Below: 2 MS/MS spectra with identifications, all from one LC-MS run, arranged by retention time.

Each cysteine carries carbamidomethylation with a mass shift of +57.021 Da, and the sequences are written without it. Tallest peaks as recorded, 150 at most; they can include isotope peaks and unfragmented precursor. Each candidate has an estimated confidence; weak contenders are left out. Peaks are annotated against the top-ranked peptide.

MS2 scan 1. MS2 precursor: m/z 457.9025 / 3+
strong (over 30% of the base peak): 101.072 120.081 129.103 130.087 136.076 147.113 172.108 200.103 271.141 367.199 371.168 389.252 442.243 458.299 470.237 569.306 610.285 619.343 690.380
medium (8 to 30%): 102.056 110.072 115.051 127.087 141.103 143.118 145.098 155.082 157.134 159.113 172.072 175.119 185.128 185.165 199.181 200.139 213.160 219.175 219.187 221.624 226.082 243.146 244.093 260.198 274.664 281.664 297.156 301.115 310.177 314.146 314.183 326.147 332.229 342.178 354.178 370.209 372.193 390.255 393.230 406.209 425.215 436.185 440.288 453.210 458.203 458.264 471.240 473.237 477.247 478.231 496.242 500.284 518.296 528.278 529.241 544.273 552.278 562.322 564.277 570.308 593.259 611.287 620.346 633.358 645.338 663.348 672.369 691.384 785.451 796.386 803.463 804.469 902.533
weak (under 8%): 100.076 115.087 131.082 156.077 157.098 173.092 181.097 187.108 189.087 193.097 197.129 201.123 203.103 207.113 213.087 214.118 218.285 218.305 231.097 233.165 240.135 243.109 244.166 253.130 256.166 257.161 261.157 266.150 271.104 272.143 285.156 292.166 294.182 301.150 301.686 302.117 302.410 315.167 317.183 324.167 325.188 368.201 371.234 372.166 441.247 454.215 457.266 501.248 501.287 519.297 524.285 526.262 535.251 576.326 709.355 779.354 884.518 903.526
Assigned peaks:
147.113,y1 +K
310.177,y2 +Y
367.199,y3 +G
496.242,y4 +E
610.285,y5 +N
709.355,y6 +V
796.386,y7 +S
406.209,b2 +YK[GG]
477.247,b3 +A
663.348,b5 +VS
129.103,y1-H2O
130.087,y1-NH3
292.166,y2-H2O
478.231,y4-H2O
593.259,y5-NH3
779.354,y7-NH3
645.338,b5-H2O
102.056,imm(E)
136.076,imm(Y)
368.201,y3 isotope
611.287,y5 isotope
Possible sequences:
- YK[GG]AVSVNEGYK, probability 99%
Theoretical neutral mass: 1370.6830 Da | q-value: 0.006 | Protein: Myotubularin-related protein 12 (MTMR12, Q9C0I1) | Location: 224-234 | Organism: Homo sapiens

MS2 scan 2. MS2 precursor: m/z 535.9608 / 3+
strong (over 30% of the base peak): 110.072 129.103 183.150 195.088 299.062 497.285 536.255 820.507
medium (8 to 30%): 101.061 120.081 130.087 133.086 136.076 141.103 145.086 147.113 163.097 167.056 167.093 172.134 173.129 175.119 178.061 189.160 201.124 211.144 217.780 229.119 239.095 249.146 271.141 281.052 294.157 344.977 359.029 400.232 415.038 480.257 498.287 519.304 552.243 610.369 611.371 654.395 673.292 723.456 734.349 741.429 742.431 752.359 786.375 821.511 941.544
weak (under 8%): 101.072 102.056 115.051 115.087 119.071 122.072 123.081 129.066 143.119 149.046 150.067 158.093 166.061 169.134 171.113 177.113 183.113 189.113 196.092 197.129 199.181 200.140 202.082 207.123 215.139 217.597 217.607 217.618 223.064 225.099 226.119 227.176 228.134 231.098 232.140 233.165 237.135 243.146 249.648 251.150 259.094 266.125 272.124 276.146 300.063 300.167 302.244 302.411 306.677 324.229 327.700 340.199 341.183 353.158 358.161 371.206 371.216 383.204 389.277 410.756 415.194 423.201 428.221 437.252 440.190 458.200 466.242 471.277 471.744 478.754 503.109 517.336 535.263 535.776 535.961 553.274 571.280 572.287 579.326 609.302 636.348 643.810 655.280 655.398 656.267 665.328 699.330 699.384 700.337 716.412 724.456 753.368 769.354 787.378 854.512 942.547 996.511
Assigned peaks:
175.119,y1 +R
400.232,y3 +PQ
497.285,y4 +P
249.146,y4 2+
610.369,y5 +L
723.456,y6 +I
820.507,y7 +P
410.756,y7 2+
300.167,b2 +GK[GG]
415.194,b3 +D
673.292,b6 +GSN
786.375,b7 +L
996.511,b9 +PI
158.093,y1-NH3
383.204,y3-NH3
480.257,y4-NH3
655.280,b6-H2O
656.267,b6-NH3
769.354,b7-NH3
535.961,precursor 3+
101.072,imm(Q)
249.648,y4 2+ isotope
498.287,y4 isotope
611.371,y5 isotope
724.456,y6 isotope
787.378,b7 isotope
821.511,y7 isotope
Possible sequences:
- GK[GG]DGSNLPILPPQR, probability 95%
Theoretical neutral mass: 1604.8635 Da | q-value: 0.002 | Protein: Myoferlin (MYOF, Q9NZM1) | Location: 1273-1286 | Organism: Homo sapiens

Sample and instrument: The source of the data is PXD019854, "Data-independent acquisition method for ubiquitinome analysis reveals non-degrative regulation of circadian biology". The sample was taken from Homo sapiens. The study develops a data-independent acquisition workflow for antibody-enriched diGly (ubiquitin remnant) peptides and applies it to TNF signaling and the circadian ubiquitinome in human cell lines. Conditions of this sample: strain: U2OS; material: cells; treatment: MG132 (proteasome inhibitor); dose: 10 µM; time: 4 h; medium: DMEM with 10% fetal bovine serum; extract: diGly (K-ε-GG) antibody enrichment; fraction: pool P2. The peptides result from digestion with trypsin. Instrument: Q Exactive (fragmentation by HCD).